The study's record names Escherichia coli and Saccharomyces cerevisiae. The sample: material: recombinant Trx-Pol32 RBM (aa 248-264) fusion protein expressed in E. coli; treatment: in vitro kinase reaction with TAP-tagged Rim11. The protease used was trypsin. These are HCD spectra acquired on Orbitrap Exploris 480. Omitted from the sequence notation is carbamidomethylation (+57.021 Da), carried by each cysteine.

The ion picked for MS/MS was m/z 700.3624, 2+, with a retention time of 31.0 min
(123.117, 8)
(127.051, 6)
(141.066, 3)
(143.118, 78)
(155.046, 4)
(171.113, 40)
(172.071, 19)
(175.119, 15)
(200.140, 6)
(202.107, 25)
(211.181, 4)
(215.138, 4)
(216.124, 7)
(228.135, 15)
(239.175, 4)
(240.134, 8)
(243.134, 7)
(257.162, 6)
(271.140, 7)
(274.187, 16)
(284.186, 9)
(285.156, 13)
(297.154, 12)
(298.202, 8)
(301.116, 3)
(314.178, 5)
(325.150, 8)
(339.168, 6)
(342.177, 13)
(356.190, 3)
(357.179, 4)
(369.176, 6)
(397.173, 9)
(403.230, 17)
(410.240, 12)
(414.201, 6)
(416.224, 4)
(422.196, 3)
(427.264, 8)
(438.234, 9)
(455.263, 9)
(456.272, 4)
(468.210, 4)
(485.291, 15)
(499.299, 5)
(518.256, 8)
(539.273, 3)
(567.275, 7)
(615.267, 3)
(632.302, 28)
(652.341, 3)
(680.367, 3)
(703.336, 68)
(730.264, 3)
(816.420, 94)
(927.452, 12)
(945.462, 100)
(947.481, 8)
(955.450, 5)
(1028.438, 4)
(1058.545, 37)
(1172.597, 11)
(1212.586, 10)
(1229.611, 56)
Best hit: AVGNLELANDEVR, probability 99%
Modified residues: none; Molecular formula: C58H98N18O22; Theoretical neutral mass: 1398.7103 Da; Precursor mass error: -0.0 ppm; Share of listed intensity explained: 79%; Organism: Escherichia coli; Precursor neutral mass: 1398.710 Da; Order not shown by the fragments: A1-V2
Ions assigned: a2 = 143.118; b2 = 171.113; internal GN = 172.071; y1 = 175.119; a3 = 200.140; internal LE-CO = 215.138; b3 = 228.135; internal LE = 243.134; y2-NH3 = 257.162; internal VGN = 271.140; y2 = 274.187; internal GNL = 285.156; internal AND = 301.116; b4-NH3 = 325.150; internal NLE-H2O = 339.168; b4 = 342.177; internal NLE = 357.179; y3 = 403.230; internal GNLE = 414.201; a5 = 427.264; b5-NH3 = 438.234; b5 = 455.263; y4 = 518.256; b6-NH3 = 567.275; y5-NH3 = 615.267; y5 = 632.302; b7-NH3 = 680.367; y6 = 703.336; y7 = 816.420; y8-H2O = 927.452; y8 = 945.462; y9 = 1058.545; y10 = 1172.597; y11-NH3 = 1212.586; y11 = 1229.611